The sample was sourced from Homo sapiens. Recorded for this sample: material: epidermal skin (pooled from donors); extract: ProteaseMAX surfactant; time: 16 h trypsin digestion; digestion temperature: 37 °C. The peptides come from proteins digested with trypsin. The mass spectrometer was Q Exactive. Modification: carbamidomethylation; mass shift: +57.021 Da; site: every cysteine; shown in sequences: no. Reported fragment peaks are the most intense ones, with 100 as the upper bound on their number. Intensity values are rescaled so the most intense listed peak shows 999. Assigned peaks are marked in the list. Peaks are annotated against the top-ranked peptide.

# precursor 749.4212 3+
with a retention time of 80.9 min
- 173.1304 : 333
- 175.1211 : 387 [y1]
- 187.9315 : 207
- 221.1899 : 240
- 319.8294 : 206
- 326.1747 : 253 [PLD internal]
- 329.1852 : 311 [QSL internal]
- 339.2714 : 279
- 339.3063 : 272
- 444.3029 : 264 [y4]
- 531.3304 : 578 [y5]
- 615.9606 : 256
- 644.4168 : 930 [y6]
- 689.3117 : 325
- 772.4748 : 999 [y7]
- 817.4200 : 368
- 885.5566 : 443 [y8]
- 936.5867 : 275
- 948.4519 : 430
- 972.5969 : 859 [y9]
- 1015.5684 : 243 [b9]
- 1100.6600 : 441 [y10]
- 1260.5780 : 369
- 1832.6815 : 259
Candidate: VVKPLDYEAMQSLQLSIGVR, 90%
Mods: none | Calculated mass: 2245.2140 Da | Bond coverage: 9 of 19 | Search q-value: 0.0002 | Organism: Homo sapiens | Residues whose order the peaks leave open: V1-A9, I17-V19